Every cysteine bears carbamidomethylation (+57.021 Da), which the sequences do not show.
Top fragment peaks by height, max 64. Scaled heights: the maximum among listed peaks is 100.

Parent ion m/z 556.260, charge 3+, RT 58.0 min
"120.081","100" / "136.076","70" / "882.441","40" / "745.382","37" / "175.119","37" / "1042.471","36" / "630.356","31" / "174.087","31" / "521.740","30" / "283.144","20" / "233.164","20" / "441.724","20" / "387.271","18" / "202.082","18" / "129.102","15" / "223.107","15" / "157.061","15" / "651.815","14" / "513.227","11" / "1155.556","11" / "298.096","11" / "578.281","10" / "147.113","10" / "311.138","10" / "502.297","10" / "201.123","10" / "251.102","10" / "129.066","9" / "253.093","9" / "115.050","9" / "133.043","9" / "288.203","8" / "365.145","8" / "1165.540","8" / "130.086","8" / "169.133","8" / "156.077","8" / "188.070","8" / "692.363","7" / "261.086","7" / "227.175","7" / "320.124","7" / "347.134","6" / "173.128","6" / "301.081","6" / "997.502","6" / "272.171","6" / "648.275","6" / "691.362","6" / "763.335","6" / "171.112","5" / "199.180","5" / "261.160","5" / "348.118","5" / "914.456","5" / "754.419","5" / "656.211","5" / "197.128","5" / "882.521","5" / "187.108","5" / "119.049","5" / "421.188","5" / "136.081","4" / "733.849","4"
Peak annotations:
| m/z | ion |
|---|---|
| 175.119 | y(1) +R |
| 288.203 | y(2) +I |
| 387.271 | y(3) +V |
| 502.297 | y(4) +D |
| 630.356 | y(5) +Q |
| 745.382 | y(6) +D |
| 882.441 | y(7) +H |
| 441.724 | y(7)++ |
| 1042.471 | y(8) +C |
| 521.740 | y(8)++ |
| 1155.556 | y(9) +I |
| 578.281 | y(9)++ |
| 651.815 | y(10)++ +F |
| 202.082 | b(2) +NS |
| 365.145 | b(3) +Y |
| 513.227 | y(8)-NH3++ |
| 347.134 | b(3)-H2O |
| 348.118 | b(3)-NH3 |
| 174.087 | a(2) |
| 223.107 | int SY-CO |
| 233.164 | int FI-CO |
| 251.102 | int SY |
| 253.093 | int HD |
| 261.160 | int FI |
| 283.144 | int YF-CO |
| 298.096 | int CH |
| 311.138 | int YF |
| 421.188 | int FIC |
| 120.081 | immonium F |
| 133.043 | immonium C(cam) |
| 136.076 | immonium Y |
Top candidate: NSYFICHDQDVIR
Probability: 0.99
Other contenders: none close
Modifications: only the fixed ones
Elemental formula: C72H107N21O23S
Backbone bonds with an ion: 11 of 12
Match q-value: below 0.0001
Source protein: Phosphoglucomutase 2 (pgm2, A0A8C4IV70)
Observed mass: 1665.758 Da
Order not fixed by the main ion series: N1-S2

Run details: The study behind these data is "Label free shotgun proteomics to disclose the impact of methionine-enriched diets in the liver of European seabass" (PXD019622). Derived from Dicentrarchus labrax. Liver protein extracted in urea/thiourea/CHAPS, 2-D cleanup, SP3 preparation, Trypsin/LysC digestion; nanoLC on 50 cm C18 EASY-Spray column coupled to Q Exactive, positive DDA top-10 HCD; TOP3 precursor-intensity label-free quantification. Conditions of this sample: material: liver; time: 85 days of feeding. Cleavage enzyme: trypsin. The mass spectrometer used for acquisition was Q Exactive.